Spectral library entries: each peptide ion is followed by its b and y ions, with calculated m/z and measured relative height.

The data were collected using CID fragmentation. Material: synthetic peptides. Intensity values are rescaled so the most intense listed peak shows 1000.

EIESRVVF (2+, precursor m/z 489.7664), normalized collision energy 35
166.086: 1000 y1
243.134: 85 b2
265.155: 305 y2
357.693: 68 b6^2
364.223: 51 y3
368.703: 68 y6^2
372.177: 34 b3
407.227: 593 b7^2
425.245: 34 y7^2
459.209: 17 b4
520.324: 51 y4
607.356: 169 y5
615.310: 34 b5
714.378: 203 b6
736.399: 288 y6
813.446: 780 b7

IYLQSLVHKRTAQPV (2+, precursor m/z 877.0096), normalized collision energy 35
277.155: 30 b2
390.239: 20 b3
574.849: 20 y10^2
605.329: 20 b5
618.365: 20 y11^2
670.396: 20 b11^2
671.383: 220 y6
682.394: 30 y12^2
705.914: 60 b12^2
718.413: 30 b6
738.936: 130 y13^2
769.944: 1000 b13^2
799.478: 200 y7
817.482: 30 b7
818.470: 70 b14^2
820.468: 50 y14^2
936.537: 350 y8
954.541: 110 b8
1035.606: 190 y9
1082.636: 110 b9
1148.690: 80 y10
1235.722: 100 y11
1238.737: 40 b10
1339.784: 10 b11
1363.781: 30 y12
1410.822: 80 b12
1538.880: 60 b13

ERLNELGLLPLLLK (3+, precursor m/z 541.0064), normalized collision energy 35
243.686: 10 y4^2
257.143: 10 b4^2
260.197: 20 y2
292.213: 50 y5^2
321.664: 20 b5^2
348.755: 100 y6^2
373.281: 10 y3
378.206: 200 b6^2
399.235: 30 b3
405.297: 100 y7^2
406.717: 130 b7^2
433.807: 140 y8^2
463.259: 290 b8^2
486.365: 20 y4
490.349: 90 y9^2
513.278: 130 b4
519.801: 610 b9^2
554.871: 20 y10^2
568.327: 20 b10^2
583.418: 1000 y5
642.321: 120 b5
668.434: 20 y12^2
681.411: 100 b12^2
696.502: 410 y6
737.953: 70 b13^2
746.485: 20 y13^2
755.405: 110 b6
809.586: 90 y7
812.426: 80 b7
866.607: 280 y8
925.510: 110 b8
1038.594: 10 b9

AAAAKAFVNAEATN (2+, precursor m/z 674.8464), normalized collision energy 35
234.108: 60 y2
285.156: 20 b4
305.146: 60 y3
413.251: 60 b5
434.188: 80 y4
458.256: 20 b10^2
484.288: 80 b6
505.225: 90 y5
522.777: 80 b11^2
532.772: 20 y10^2
558.296: 250 b12^2
568.291: 50 y11^2
603.809: 60 y12^2
608.820: 1000 b13^2
619.268: 280 y6
631.356: 240 b7
639.328: 60 y13^2
718.337: 120 y7
730.425: 430 b8
844.468: 130 b9
865.405: 60 y8
915.505: 140 b10
936.442: 40 y9
1044.547: 240 b11
1064.537: 20 y10
1115.584: 220 b12
1216.632: 70 b13

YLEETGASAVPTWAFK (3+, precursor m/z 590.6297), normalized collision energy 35
277.155: 47 b2
294.181: 12 y2
365.218: 12 y3
375.203: 244 y6^2
406.197: 23 b3
424.737: 35 y7^2
460.255: 12 y8^2
503.771: 23 y9^2
535.240: 23 b4
551.298: 12 y4
567.801: 47 y11^2
636.288: 23 b5
682.846: 12 y13^2
747.367: 58 y14^2
749.398: 1000 y6
764.346: 35 b7
803.909: 35 y15^2
848.466: 47 y7
851.378: 23 b8
919.504: 12 y8
922.415: 314 b9
1021.484: 116 b10

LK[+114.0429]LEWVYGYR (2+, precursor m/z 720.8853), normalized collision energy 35
338.182: 40 y2
356.229: 260 b2
395.204: 220 y3
469.313: 230 b3
486.732: 20 y7^2
558.267: 500 y4
598.356: 140 b4
657.336: 300 y5
664.343: 410 y9^2
784.435: 110 b5
843.415: 440 y6
883.504: 240 b6
972.457: 530 y7
1046.567: 130 b7
1085.542: 1000 y8
1103.588: 20 b8
1266.652: 50 b9

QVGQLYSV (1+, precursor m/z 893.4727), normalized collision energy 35
285.156: 143 b3
368.182: 86 y3
413.214: 143 b4
481.266: 428 y4
526.298: 371 b5
609.324: 57 y5
666.346: 257 y6
689.362: 1000 b6
765.414: 29 y7
776.394: 457 b7